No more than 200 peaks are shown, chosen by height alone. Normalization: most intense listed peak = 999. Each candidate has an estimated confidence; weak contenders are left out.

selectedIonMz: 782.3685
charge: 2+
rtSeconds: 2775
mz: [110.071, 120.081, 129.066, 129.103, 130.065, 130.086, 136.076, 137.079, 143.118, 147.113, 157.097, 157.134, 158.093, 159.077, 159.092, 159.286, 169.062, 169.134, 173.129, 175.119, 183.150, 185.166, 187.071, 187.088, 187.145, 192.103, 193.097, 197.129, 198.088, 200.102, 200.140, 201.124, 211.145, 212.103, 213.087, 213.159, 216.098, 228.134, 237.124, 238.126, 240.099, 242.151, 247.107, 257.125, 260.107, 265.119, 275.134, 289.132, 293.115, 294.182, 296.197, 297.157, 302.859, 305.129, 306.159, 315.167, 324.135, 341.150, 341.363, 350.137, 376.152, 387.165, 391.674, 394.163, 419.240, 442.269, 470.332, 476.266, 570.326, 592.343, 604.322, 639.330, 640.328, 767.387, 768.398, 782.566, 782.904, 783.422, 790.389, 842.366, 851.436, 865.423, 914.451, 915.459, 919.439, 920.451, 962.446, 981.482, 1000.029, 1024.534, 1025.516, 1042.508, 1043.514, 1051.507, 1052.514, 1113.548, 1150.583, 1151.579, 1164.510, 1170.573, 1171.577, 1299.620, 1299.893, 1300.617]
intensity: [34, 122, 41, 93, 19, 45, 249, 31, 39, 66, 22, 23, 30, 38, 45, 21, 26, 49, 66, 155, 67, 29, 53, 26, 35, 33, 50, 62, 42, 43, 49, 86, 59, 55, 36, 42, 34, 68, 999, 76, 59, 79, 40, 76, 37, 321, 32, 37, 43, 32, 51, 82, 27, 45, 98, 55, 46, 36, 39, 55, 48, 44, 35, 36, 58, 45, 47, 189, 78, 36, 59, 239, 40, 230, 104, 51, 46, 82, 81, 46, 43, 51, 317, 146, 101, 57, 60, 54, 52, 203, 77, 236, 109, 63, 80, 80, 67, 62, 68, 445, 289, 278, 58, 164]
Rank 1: TYEGAQFQYGIMR
Chance of being right: 0.99
Modifications: none
Formula: C70H102N18O21S
Calculated monoisotopic mass: 1562.7188 Da
Backbone bonds with an ion: 11 of 12
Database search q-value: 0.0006
Neutral mass: 1562.722 Da
Order taken from the database: T1-Y2
Matched peaks:
120.081,imm(F)
129.066,int GA
136.076,imm(Y)
137.079,imm(Y) iso1
158.093,y_1-17
159.077,int EG-28
169.062,int EG-18
175.119,y_1
187.071,int EG
200.102,int AQ
237.124,a_2
238.126,a_2 iso1
247.107,b_2-18
257.125,int GAQ
265.119,b_2
289.132,y_2-17
293.115,int YE
306.159,y_2
350.137,int YEG
376.152,b_3-18
394.163,b_3
419.240,y_3
476.266,y_4
639.330,y_5
640.328,y_5 iso1
767.387,y_6
914.451,y_7
915.459,y_7 iso1
1042.508,y_8
1043.514,y_8 iso1
1113.548,y_9
1170.573,y_10
1171.577,y_10 iso1
1299.620,y_11
1300.617,y_11 iso1

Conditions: Digestion: trypsin. Ion dissociation was performed by HCD.